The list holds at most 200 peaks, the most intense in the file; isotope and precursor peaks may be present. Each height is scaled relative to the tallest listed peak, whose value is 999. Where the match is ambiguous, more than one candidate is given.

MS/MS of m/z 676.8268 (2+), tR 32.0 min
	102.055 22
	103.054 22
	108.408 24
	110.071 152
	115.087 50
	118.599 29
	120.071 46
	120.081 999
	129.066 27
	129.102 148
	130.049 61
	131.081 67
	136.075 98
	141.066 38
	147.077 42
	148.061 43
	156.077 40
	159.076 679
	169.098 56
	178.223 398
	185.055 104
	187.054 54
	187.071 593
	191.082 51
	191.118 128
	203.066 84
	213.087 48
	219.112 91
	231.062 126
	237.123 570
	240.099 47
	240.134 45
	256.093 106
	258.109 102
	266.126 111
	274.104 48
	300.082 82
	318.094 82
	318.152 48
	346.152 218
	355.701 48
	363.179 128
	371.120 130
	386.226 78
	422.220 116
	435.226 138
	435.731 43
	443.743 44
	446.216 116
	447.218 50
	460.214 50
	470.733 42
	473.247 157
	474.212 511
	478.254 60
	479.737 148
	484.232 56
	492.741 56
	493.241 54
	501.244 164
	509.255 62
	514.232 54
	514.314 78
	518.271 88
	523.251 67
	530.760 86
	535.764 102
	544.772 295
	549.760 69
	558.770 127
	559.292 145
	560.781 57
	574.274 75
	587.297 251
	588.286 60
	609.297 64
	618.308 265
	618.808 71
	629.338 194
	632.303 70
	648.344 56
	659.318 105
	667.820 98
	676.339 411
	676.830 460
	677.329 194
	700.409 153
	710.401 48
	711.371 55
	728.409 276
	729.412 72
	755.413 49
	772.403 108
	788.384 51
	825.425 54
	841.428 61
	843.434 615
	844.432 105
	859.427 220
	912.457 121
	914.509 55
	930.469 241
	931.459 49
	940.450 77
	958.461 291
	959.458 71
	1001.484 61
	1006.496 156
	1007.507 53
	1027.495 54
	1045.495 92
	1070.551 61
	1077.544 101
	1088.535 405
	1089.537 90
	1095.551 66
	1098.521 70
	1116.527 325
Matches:
1. DAASRKVDDSAFA (confidence 0.99)
Mods: none
Theoretical neutral mass: 1351.6368 Da
Explained intensity: 56%
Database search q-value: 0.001
Peak assignments: 237.123 is y(2) +FA | 1095.551 is y(10) | 187.071 is b(2) +DA | 258.109 is b(3) +A | 501.244 is b(5) +SR | 629.338 is b(6) +K | 728.409 is b(7) +V | 843.434 is b(8) +D | 422.220 is b(8)++ | 958.461 is b(9) +D | 479.737 is b(9)++ | 1045.495 is b(10) +S | 523.251 is b(10)++ | 1116.527 is b(11) +A | 558.770 is b(11)++ | 632.303 is b(12)++ +F | 219.112 is y(2)-H2O | 1077.544 is y(10)-H2O | 240.099 is b(3)-H2O | 710.401 is b(7)-H2O | 355.701 is b(7)-H2O++ | 825.425 is b(8)-H2O | 940.450 is b(9)-H2O | 470.733 is b(9)-H2O++ | 1098.521 is b(11)-H2O | 549.760 is b(11)-H2O++ | 159.076 is a(2) | 473.247 is a(5) | 700.409 is a(7) | 930.469 is a(9) | 1088.535 is a(11) | 667.820 is prec-H2O++ | 676.830 is prec++ | 185.055 is int(DS-H2O) | 203.066 is int(DS) | 231.062 is int(DD) | 256.093 is int(DSA-H2O) | 274.104 is int(DSA) | 300.082 is int(DDS-H2O) | 318.094 is int(DDS) | 120.081 is F immonium | 677.329 is prec++ M+1 | 729.412 is b(7) M+1 | 844.432 is b(8) M+1 | 959.458 is b(9) M+1 | 1089.537 is a(11) M+1

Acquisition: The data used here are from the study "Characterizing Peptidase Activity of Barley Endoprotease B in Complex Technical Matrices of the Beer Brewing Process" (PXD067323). The study's record names Hordeum vulgare subsp. vulgare and Komagataella phaffii. Barley, malt, wort and beer extracts buffer-exchanged (10 kDa), incubated with r-HvEPB or water (42 °C, 24 h), heat-inactivated; <10 kDa peptidome permeate collected, dried; LC-MS/MS on Orbitrap Fusion Lumos. Digestion: none; peptides measured without protease treatment. Instrument: Orbitrap Fusion Lumos (fragmentation by HCD).